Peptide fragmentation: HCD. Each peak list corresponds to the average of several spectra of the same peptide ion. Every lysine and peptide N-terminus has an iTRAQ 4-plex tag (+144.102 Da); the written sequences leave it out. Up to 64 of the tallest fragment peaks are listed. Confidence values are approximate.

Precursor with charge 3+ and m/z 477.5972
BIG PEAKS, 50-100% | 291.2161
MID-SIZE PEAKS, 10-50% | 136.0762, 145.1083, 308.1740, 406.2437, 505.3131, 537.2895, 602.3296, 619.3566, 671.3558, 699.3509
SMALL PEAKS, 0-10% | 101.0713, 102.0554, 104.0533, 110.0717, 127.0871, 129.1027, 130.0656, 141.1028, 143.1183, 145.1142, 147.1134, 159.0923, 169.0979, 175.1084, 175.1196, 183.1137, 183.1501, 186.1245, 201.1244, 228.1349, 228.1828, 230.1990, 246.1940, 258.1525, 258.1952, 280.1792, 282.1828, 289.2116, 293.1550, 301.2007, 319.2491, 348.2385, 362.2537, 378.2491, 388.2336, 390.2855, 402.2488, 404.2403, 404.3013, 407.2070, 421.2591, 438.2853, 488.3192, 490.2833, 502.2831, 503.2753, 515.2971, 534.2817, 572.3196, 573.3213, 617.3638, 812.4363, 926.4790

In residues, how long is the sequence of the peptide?
A total of 9 residues.

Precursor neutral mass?
1429.770 Da, found by subtracting 1.00728 from the m/z and multiplying the difference by 3.

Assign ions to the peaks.
291.2161: y1, 406.2437: y2, 136.0762: Y immonium, 699.3509: b4, 145.1083: cleaved tag, 602.3296: y4-17, 308.1740: b1, 505.3131: y3, 671.3558: a4, 619.3566: y4, 421.2591: b2, 812.4363: b5, 280.1792: a1, 228.1349: internal LN, 388.2336: y2-18, 926.4790: b6

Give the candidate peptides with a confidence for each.
* YLDYLNVDK (99%)

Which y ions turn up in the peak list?
y1, y2, y3 and y4.

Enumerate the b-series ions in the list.
b1, b2, b4, b5 and b6.

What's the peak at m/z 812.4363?
That's b5 at m/z 812.4363, in other words the first 5 residues (YLDYL), charge 1+.